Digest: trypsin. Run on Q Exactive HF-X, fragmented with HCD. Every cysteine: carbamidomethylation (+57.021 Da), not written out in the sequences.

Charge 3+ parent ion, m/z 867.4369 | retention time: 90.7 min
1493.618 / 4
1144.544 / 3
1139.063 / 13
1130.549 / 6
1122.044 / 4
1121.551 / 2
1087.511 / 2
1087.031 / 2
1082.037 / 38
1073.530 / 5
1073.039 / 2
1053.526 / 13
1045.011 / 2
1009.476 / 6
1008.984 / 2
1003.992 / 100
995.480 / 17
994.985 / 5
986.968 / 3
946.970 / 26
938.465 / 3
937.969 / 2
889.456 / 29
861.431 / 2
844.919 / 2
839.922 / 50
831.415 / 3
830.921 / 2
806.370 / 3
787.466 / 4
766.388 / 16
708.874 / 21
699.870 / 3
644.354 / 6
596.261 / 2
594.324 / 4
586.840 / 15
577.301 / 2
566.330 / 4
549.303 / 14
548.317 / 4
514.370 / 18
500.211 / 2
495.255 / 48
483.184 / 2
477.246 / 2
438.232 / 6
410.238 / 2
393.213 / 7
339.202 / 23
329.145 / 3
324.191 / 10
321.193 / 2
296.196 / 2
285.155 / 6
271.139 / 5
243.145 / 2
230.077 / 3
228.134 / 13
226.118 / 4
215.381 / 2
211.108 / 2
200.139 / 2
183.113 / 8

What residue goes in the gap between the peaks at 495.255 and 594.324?
Spacing 99.069 -> valine (V), residue mass 99.068.

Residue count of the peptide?
The peptide is 23 residues long.

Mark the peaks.
y4 at 514.370, y7 +GTD at 787.466, y10(2+) +TQR at 586.840, y11(2+) +D at 644.354, y12(2+) +E at 708.874, y13(2+) +D at 766.388, y14(2+) +F at 839.922, y15(2+) +V at 889.456, y16(2+) +D at 946.970, y17(2+) +N at 1003.992, y18(2+) +V at 1053.526, y19(2+) +G at 1082.037, y20(2+) +N at 1139.063, b2 +(pyro)-QV at 211.108, b3 +L at 324.191, b4 +N at 438.232, b5 +G at 495.255, b6 +V at 594.324, y12-H2O(2+) at 699.870, y14-H2O(2+) at 830.921, y14-NH3(2+) at 831.415, y16-H2O(2+) at 937.969, y16-NH3(2+) at 938.465, y17-H2O(2+) at 994.985, y17-NH3(2+) at 995.480, y18-NH3(2+) at 1045.011, y19-H2O(2+) at 1073.039, y19-NH3(2+) at 1073.530, y20-NH3(2+) at 1130.549, b5-H2O at 477.246, b6-NH3 at 577.301, b8-NH3 at 806.370, a2 at 183.113, a3 at 296.196, a4 at 410.238, a6 at 566.330, prec-H2O(3+) at 861.431, internal LN-CO at 200.139, internal LN at 228.134, internal ND at 230.077, internal NGV at 271.139, internal LNG at 285.155, internal VND at 329.145

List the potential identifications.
{"(pyro)-QVLNGVNDVFDEDTQRGTDLIIR": 0.99}